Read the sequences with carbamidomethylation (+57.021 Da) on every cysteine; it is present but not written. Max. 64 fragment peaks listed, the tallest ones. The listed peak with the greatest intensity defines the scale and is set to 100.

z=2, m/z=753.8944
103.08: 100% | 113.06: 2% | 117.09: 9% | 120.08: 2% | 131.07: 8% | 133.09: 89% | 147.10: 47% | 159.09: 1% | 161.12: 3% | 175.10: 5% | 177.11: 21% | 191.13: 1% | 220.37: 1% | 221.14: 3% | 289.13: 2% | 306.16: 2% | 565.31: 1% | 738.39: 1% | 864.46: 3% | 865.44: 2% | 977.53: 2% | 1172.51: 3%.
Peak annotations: F immonium at 120.08, y5 at 565.31, y8 at 864.46, y9 at 977.53
Best candidate: LSEEALGEIFGVSR (0.60); else something unlisted (0.40)

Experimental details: The enzyme used for digestion was trypsin. Instrument for these spectra: Orbitrap Fusion. Multiply charged fragments may be listed at their singly charged m/z, since the data were charge-deconvoluted.